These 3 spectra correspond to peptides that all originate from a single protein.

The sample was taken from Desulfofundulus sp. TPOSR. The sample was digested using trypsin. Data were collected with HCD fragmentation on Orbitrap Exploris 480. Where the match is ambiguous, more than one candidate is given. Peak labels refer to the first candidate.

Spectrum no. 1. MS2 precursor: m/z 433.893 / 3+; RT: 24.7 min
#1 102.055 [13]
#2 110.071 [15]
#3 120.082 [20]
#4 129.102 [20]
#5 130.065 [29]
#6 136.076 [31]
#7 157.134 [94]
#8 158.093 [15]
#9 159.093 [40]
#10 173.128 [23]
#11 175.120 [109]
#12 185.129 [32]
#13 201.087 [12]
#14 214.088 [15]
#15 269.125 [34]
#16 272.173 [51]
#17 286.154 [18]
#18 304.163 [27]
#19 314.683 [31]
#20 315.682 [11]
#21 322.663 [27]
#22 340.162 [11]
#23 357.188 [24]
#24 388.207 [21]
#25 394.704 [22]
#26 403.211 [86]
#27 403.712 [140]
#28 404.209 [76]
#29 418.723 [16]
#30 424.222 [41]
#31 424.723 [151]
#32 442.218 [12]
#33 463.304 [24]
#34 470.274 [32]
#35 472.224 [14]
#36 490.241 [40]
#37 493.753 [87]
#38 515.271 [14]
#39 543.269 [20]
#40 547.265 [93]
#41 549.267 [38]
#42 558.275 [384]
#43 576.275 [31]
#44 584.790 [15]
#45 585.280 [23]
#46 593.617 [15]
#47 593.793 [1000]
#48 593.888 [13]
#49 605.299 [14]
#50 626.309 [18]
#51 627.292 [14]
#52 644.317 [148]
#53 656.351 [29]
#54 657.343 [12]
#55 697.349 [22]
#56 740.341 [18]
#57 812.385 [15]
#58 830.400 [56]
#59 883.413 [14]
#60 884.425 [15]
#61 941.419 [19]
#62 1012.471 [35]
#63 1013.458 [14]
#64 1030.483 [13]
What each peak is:
y1: 175.120
y2: 304.163
y3: 490.241
y4: 547.265
y5: 644.317
y5^2: 322.663
y6: 830.400
y7^2: 493.753
y8^2: 558.275
y9^2: 593.793
b2: 185.129
b4: 470.274
b5: 656.351
y1-17: 158.093
y2-18: 286.154
y5-18: 626.309
y5-17: 627.292
y6-18: 812.385
y8-18^2: 549.267
y9-18^2: 584.790
y9-17^2: 585.280
a2: 157.134
internal-AE: 201.087
internal-AER: 357.188
internal-AERW: 543.269
imm E: 102.055
imm W: 159.093
Interpretation: LAERWPGWER
Assignment confidence: near certain

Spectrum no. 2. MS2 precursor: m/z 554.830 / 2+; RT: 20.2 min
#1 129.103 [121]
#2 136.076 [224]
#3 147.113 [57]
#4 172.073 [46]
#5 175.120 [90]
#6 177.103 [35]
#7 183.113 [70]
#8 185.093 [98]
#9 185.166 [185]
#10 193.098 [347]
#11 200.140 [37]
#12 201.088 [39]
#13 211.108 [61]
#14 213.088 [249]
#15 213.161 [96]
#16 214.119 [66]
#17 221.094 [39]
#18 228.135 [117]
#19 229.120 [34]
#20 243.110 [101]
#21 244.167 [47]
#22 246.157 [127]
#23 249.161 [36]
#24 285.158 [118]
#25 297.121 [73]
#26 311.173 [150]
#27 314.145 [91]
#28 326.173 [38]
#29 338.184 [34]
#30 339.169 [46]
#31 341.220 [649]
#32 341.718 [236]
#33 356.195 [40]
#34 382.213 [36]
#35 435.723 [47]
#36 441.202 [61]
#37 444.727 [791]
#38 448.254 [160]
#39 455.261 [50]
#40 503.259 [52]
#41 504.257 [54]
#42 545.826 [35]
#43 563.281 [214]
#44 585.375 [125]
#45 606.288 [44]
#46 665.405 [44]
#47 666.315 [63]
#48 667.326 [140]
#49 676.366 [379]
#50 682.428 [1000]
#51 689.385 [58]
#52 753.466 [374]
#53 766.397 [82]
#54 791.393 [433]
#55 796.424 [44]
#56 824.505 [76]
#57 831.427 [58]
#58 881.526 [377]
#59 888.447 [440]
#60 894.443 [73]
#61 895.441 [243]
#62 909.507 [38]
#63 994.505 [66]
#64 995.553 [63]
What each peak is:
y1: 175.120
y5: 585.375
y6: 682.428
y6^2: 341.718
y7: 753.466
y8: 824.505
y9: 881.526
b2: 228.135
b3: 285.158
b4: 356.195
y6-17: 665.405
b2-17: 211.108
b4-18: 338.184
b4-17: 339.169
a2: 200.140
p-18^2: 545.826
internal-NGA: 243.110
internal-NGAA: 314.145
Interpretation: LNGAAPPVTIR
Assignment confidence: near certain

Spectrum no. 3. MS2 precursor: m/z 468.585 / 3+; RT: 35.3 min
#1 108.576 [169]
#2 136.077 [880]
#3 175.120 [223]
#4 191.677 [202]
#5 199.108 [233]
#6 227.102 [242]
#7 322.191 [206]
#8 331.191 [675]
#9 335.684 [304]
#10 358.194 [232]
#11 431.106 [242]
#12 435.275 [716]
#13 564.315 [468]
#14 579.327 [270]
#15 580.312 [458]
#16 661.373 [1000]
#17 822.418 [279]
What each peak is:
y1: 175.120
y2: 322.191
y3: 435.275
y4: 564.315
y5: 661.373
y5^2: 331.191
b5: 580.312
b7-18: 822.418
imm Y: 136.077
Interpretation: TLHDLYPELFR
Assignment confidence: near certain

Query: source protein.
Adenine-specific DNA methylase, contains a Zn-ribbon domain (SAMN02745219_00716, A0A1M6CPJ4, Desulfofundulus thermosubterraneus).

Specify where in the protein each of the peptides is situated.
LAERWPGWER (493-502), LNGAAPPVTIR (646-656), TLHDLYPELFR (699-709).

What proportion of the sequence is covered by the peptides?
The sequence coverage is 32 of 1077 residues, equal to 3%.